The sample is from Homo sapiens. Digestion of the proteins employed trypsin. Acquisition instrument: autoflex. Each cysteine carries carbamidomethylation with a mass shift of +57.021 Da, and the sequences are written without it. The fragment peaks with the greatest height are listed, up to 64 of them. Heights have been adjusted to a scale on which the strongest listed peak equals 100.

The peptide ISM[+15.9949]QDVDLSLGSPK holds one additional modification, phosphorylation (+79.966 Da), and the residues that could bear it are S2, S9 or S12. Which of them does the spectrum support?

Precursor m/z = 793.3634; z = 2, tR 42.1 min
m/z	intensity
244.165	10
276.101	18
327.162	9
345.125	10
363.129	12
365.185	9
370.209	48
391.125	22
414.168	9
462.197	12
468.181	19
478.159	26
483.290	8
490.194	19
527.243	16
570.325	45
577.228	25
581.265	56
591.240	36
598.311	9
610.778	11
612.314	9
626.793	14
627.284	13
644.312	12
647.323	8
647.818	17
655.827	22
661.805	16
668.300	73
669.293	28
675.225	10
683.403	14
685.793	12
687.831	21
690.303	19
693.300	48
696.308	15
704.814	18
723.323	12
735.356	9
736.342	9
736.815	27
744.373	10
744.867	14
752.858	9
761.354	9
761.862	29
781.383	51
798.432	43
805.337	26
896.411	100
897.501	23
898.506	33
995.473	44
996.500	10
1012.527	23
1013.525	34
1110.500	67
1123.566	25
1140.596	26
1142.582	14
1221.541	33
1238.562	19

Take y4 at 468.181 and y5 at 581.265: this evidence fits S12 and not S9. The fragment evidence, y6 at 668.300, y8 at 896.411 and y10 at 1110.500, agrees with S12 but not with S2. S12 carries the modification: ISM[+15.9949]QDVDLSLGS[+79.9663]PK.

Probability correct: 99%
Assigned peaks:
244.165  y2
276.101  M[+15.9949]Q internal
363.129  SM[+15.9949]Q internal
370.209  y4-H3PO4
391.125  M[+15.9949]QD internal
468.181  y4
478.159  SM[+15.9949]QD internal
483.290  y5-H3PO4
490.194  M[+15.9949]QDV internal
527.243  b5-CH4SO
570.325  y6-H3PO4
581.265  y5
591.240  b5
610.778  y11-H2O++
644.312  y12-H3PO4++
668.300  y6
683.403  y7-H3PO4
687.831  y13-H3PO4++
690.303  b6
693.300  y12++
704.814  y13-CH4SO++
736.815  y13++
744.373  prec-H3PO4++
761.354  prec-CH4SO++
781.383  y7
798.432  y8-H3PO4
805.337  b7
896.411  y8
897.501  y9-H3PO4
995.473  y9
1012.527  y10-H3PO4
1110.500  y10
1140.596  y11-H3PO4
1221.541  y11-NH3
1238.562  y11